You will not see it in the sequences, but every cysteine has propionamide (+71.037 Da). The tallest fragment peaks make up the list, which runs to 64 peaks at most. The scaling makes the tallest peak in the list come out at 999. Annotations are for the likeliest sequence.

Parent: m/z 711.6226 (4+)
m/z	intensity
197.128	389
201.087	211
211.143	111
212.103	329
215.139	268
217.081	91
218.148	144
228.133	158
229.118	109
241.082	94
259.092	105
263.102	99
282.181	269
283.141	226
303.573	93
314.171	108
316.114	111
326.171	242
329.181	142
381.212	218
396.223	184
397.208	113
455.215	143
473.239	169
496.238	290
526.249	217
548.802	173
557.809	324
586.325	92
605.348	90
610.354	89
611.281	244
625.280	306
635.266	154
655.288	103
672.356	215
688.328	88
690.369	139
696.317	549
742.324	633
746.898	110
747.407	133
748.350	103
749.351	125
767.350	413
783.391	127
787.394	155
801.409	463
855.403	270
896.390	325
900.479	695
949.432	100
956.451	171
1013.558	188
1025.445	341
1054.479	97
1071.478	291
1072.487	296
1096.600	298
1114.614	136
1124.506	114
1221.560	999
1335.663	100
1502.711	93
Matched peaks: y2 +AK (218.15), y3 +Y (381.21), y4 +D (496.24), y5 +E (625.28), y6 +A (696.32), y7 +A (767.35), y8 +E (896.39), y9 +E (1025.45), y10 +V (1124.51), y11 +P (1221.56), y11++ (611.28), y14 +PAL (1502.71), b2 +LP (211.14), b5 +IFD (586.33), b7 +SQ (801.41), b8 +V (900.48), b9 +I (1013.56), b10 +T (1114.61), y7-H2O (749.35), b7-H2O (783.39), b10-H2O (1096.60), internal-PV (197.13), internal-EA (201.09), internal-NP (212.10), internal-IT (215.14), internal-QV (228.13), internal-VE (229.12), internal-EE-H2O (241.08), internal-EE (259.09), internal-FD (263.10), internal-PAL (282.18), internal-NPA (283.14), internal-AED (316.11), internal-PVE (326.17), internal-TIN (329.18), internal-INPA (396.22), internal-PVEE (455.22), internal-PIFD (473.24), internal-PVEEA (526.25), internal-PIFDSQ (688.33)
Proposed peptide: LPIFDSQVITINPALPVEEAAEDYAK
Conf.: near certain
Runners-up: none in contention
Modified residues: none
Matched intensity: 70%
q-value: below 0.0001
Organism: Bos taurus
Observed mass: 2842.461 Da

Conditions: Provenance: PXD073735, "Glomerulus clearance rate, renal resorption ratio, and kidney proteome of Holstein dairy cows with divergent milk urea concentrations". The sample comes from Bos taurus. Sample details: strain: German Holstein; material: kidney cortex and medulla; medium: total mixed ration, 15% crude protein. Proteins were cut into peptides with trypsin. Spectra from Q Exactive HF.